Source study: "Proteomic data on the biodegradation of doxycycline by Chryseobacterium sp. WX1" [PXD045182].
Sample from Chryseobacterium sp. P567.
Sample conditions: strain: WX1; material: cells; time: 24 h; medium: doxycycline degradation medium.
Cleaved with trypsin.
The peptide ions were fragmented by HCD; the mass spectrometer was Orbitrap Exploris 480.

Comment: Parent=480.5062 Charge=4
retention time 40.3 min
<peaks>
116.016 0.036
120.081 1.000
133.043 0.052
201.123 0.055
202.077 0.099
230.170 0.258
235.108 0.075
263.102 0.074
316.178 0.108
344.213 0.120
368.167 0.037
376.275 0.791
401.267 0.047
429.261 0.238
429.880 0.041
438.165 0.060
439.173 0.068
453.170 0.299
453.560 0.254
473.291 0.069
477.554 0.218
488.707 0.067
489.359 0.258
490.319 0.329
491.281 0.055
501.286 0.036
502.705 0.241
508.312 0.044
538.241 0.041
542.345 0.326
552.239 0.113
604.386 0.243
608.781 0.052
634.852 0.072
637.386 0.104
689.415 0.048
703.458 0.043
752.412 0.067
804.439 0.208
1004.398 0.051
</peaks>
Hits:
* (tmt)-NFC(cam)SEVVLVDIK(tmt) with a calcium ion in place of two protons (+37.947 Da) (unlocalised) [90%]
Peak identities:
376.275,y1
489.359,y2
604.386,y3
703.458,y4
634.852,y9^2
344.213,b1
491.281,b2
1004.398,b6
120.081,immonium F
133.043,immonium C(cam)
230.170,tag ion